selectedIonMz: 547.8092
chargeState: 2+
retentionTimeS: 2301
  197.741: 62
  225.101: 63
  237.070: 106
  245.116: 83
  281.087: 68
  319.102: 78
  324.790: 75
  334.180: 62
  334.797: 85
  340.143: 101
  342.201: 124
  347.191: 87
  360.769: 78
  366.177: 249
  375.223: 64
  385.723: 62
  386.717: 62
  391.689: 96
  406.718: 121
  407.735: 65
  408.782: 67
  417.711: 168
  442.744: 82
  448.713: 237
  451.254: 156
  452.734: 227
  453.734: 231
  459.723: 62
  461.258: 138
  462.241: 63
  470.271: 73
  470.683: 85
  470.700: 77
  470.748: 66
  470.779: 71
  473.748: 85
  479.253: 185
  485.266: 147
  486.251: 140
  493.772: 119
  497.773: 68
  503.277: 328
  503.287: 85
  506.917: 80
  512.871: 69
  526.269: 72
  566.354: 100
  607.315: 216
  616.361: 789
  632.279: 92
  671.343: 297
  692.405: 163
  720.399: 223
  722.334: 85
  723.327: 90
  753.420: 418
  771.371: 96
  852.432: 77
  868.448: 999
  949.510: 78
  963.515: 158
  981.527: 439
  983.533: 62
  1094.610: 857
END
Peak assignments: y3 +LDK = 375.223 | y4 +Q = 503.287 | y5 +L = 616.361 | y6 +H = 753.420 | y7 +D = 868.448 | y8 +L = 981.527 | b3 +LLD = 342.201 | b4 +H = 479.253 | b6 +LQ = 720.399 | y2-NH3 = 245.116 | y4-H2O = 485.266 | y4-NH3 = 486.251 | y8-H2O = 963.515 | a6 = 692.405 | prec = 1094.610 | internal-LDH = 366.177
Best match: LLDHLQLDK
Posterior probability: 99%
Elemental formula: C49H83N13O15; Mass error: -8.5 ppm; Bond coverage: 6 of 8; Source protein: Maspardin (SPG21, Q8MJJ1); Position in protein: 94-102; Observed mass: 1093.604 Da; Order not shown by the fragments: L7-K9

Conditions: Organism(s): Bos taurus. Digest: trypsin. Data acquired on timsTOF Pro.